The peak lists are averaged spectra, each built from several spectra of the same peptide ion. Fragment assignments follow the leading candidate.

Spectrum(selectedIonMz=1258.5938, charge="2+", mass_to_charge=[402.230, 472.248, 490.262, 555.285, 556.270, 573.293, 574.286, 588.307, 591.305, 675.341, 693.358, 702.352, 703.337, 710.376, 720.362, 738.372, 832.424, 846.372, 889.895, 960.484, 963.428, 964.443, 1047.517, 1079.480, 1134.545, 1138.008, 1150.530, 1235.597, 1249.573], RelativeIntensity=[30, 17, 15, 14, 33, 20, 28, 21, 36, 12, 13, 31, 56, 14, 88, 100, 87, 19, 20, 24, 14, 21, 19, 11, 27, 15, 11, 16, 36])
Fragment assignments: 402.230 is y4, 588.307 is y5, 832.424 is y7, 960.484 is y9, 1047.517 is y10, 1134.545 is y11, 1235.597 is y12, 889.895 is y17++, 963.428 is y18++, 1138.008 is y21++, 490.262 is b4, 591.305 is b5, 738.372 is b6, 1079.480 is b9, 1150.530 is b10, 472.248 is b4-H2O, 573.293 is b5-H2O, 574.286 is b5-NH3, 720.362 is b6-H2O, 710.376 is a6, 1249.573 is parent-H2O++
Interpretation: QLTFTFPEDAMTSSGAPFWSAPK
Conf.: 99%
PTMs: none; Theoretical neutral mass: 2515.1730 Da; Matched intensity: 76%; Order not shown by the fragments: Q1-L2, T3-F4, P7-D9, G15-A16, P17-F18, S20-K23

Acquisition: Sample: Zea mays. Tandem mass spectra were obtained by CID.